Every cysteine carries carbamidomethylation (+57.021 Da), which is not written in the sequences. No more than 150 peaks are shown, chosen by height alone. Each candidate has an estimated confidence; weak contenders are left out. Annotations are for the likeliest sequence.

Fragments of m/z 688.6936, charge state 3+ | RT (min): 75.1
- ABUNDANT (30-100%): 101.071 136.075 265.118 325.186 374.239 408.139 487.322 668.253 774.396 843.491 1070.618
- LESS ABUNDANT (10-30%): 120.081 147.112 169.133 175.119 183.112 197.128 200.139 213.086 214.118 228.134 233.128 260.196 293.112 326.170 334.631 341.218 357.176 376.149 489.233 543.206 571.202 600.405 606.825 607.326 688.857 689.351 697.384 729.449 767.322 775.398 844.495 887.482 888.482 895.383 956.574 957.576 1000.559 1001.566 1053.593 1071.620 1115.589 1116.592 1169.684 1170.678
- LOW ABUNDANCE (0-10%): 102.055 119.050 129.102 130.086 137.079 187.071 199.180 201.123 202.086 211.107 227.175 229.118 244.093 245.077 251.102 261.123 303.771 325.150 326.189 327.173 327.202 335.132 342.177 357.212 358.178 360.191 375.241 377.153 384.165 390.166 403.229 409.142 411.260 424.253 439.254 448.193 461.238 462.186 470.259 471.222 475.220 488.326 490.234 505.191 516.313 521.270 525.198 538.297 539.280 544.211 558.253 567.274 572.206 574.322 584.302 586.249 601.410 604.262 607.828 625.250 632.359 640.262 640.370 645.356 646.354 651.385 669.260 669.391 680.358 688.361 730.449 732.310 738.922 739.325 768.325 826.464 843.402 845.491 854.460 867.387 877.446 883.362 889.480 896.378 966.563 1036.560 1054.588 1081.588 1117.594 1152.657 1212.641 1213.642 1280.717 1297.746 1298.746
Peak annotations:
- 147.112: y1
- 260.196: y2
- 374.239: y3
- 487.322: y4
- 600.405: y5
- 729.449: y6
- 843.491: y7
- 956.574: y8
- 1070.618: y9
- 1169.684: y10
- 1297.746: y11
- 293.112: b2
- 408.139: b3
- 571.202: b4
- 668.253: b5
- 767.322: b6
- 895.383: b7
- 129.102: y1-H2O
- 130.086: y1-NH3
- 357.212: y3-NH3
- 826.464: y7-NH3
- 1053.593: y9-NH3
- 1152.657: y10-NH3
- 1280.717: y11-NH3
- 640.370: y11-H2O 2+
- 738.922: y13-NH3 2+
- 265.118: a2
- 543.206: a4
- 640.262: a5
- 739.325: a6
- 867.387: a7
- 169.133: internal PV-CO
- 197.128: internal PV
- 199.180: internal LL-CO
- 200.139: internal VQ-CO
- 214.118: internal VN
- 227.175: internal LL
- 228.134: internal VQ
- 233.128: internal YP-CO
- 244.093: internal NE
- 245.077: internal ED
- 261.123: internal YP
- 325.186: internal PVQ
- 327.202: internal VQV
- 341.218: internal LLN
- 342.177: internal QVN
- 357.176: internal LNE
- 360.191: internal YPV
- 376.149: internal DYP
- 424.253: internal PVQV
- 470.259: internal LNEL
- 471.222: internal NLNE
- 475.220: internal DYPV
- 505.191: internal EDYP
- 538.297: internal PVQVN
- 651.385: internal PVQVNL
- 101.071: imm Q
- 102.055: imm E
- 136.075: imm Y
- 137.079: imm Y isotope
- 326.189: internal PVQ isotope
- 358.178: internal LNE isotope
- 375.241: y3 isotope
- 377.153: internal DYP isotope
- 409.142: b3 isotope
- 488.326: y4 isotope
- 544.211: a4 isotope
- 572.206: b4 isotope
- 601.410: y5 isotope
- 669.260: b5 isotope
- 730.449: y6 isotope
- 768.325: b6 isotope
- 844.495: y7 isotope
- 845.491: y7 2nd isotope
- 896.378: b7 isotope
- 957.576: y8 isotope
- 1054.588: y9-NH3 isotope
- 1071.620: y9 isotope
- 1170.678: y10 isotope
- 1298.746: y11 isotope
Possible sequences:
  YEDYPVQVNLNELLNIK: 99%
Mods: none | Elemental formula: C94H146N22O30 | Monoisotopic mass: 2063.0575 Da | Precursor mass error: +0.7 ppm | Intensity explained: 68% | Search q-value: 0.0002

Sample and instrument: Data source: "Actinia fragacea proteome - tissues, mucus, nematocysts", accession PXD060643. Organism: Actinia fragacea. Conditions of this sample: extract: SDT buffer protein extract, trypsin digest. Digestion protease: trypsin. Which instrument? Q Exactive HF.